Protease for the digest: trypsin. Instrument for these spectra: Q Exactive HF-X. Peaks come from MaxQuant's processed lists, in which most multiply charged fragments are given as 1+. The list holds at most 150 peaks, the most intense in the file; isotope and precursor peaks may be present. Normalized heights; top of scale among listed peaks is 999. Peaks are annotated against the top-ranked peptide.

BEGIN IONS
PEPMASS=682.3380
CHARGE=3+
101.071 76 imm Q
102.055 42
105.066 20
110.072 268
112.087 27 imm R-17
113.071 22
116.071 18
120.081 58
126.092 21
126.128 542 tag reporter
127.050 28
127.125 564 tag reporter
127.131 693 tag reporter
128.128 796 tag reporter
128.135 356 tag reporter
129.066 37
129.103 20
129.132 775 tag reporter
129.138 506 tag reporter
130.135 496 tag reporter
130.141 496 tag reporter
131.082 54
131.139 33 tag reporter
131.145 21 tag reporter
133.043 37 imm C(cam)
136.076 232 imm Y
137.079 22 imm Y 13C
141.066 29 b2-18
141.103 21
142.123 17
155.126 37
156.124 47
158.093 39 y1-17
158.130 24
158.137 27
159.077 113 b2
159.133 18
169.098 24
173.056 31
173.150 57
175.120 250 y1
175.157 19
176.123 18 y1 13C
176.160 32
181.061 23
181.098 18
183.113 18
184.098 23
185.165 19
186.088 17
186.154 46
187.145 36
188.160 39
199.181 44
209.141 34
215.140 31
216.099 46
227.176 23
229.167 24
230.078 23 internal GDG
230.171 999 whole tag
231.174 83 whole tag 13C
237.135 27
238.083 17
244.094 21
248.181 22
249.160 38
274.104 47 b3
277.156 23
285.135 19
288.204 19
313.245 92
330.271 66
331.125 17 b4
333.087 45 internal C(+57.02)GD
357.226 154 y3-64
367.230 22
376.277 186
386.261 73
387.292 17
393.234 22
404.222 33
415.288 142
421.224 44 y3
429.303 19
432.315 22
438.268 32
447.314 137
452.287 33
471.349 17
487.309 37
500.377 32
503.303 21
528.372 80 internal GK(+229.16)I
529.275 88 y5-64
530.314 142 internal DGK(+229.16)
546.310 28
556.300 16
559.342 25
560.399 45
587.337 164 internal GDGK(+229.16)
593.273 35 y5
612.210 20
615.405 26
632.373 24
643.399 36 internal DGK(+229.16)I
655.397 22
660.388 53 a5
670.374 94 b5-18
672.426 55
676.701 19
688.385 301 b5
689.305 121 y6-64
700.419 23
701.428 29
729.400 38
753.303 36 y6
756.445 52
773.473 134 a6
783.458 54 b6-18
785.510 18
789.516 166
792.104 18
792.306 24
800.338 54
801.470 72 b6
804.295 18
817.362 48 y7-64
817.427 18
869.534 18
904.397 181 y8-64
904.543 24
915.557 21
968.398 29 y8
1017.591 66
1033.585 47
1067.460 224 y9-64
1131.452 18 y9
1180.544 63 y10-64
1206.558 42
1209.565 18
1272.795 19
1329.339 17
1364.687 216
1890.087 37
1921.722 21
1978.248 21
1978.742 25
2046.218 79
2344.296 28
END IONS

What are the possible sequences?
TGDGK(+229.16)ILYSQC(+57.02)GDVM(+15.99)R
Probability correct: 99%

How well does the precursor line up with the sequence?
Since the calculated m/z is 682.3380, the error works out to +0.1 ppm.